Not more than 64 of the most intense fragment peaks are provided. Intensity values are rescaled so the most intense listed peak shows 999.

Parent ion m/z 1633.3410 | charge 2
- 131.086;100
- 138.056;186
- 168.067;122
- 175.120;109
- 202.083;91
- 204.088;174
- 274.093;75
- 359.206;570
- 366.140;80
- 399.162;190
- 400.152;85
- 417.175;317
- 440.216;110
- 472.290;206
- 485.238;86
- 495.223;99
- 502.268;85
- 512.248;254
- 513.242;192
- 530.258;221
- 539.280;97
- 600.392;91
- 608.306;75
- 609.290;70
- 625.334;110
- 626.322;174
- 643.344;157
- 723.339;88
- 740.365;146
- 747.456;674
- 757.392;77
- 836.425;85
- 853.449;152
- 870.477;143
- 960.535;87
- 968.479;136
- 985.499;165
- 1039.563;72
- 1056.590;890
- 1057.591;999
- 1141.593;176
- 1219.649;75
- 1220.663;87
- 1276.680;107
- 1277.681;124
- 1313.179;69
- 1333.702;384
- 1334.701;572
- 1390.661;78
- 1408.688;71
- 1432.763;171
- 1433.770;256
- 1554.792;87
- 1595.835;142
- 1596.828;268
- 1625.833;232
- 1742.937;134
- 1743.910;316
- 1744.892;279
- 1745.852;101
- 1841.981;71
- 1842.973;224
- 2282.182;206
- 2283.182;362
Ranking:
1) NSNTLLNLDPENVVFYVGGYPPDFKLPSR	99%
Elemental formula: C150H225N37O45; Calculated mass: 3264.6455 Da; Backbone bonds with an ion: 19 of 28; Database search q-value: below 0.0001; From protein: Laminin subunit alpha-3 (LAMA3, Q16787); Protein positions: 2524-2552; Protein's organism: Homo sapiens; Measured neutral mass: 3264.667 Da
Peak assignments: y9+ 13C at 1057.591, y9+ at 1056.590, y6+ at 747.456, y12+ 13C at 1334.701, y3+ at 359.206, y12+ at 1333.702, b4+ at 417.175, y14+ 13C at 1596.828, y13+ 13C at 1433.770, b5-H2O+ at 512.248, b5+ at 530.258, y4+ at 472.290, b5-NH3+ at 513.242, b4-H2O+ at 399.162, b6-NH3+ at 626.322, y13+ at 1432.763, b9+ at 985.499, b6+ at 643.344, b8-NH3+ at 853.449, b7-NH3+ at 740.365, b8+ at 870.477, y14+ at 1595.835, b9-NH3+ at 968.479, y11+ 13C at 1277.681, b6-H2O+ at 625.334, int. NLDP at 440.216, y1+ at 175.120, y11+ at 1276.680, y5+ at 600.392, b2+ at 202.083, b4-NH3+ at 400.152, a5+ at 502.268, b7+ at 757.392, y10+ at 1219.649, y9-NH3+ at 1039.563, y16+ at 1841.981

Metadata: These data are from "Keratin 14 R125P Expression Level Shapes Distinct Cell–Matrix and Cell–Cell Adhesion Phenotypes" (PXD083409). The biological source of the sample is Homo sapiens. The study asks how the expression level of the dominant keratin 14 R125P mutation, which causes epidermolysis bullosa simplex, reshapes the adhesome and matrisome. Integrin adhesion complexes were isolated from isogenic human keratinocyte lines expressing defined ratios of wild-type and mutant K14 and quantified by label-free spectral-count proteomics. Conditions of this sample: material: integrin adhesion complexes from keratinocytes; time: 72 h culture; extract: DTBP-crosslinked integrin adhesion complex isolation, in-gel trypsin digestion. Proteolysis was carried out with trypsin. Mass spectrometer: Q Exactive HF.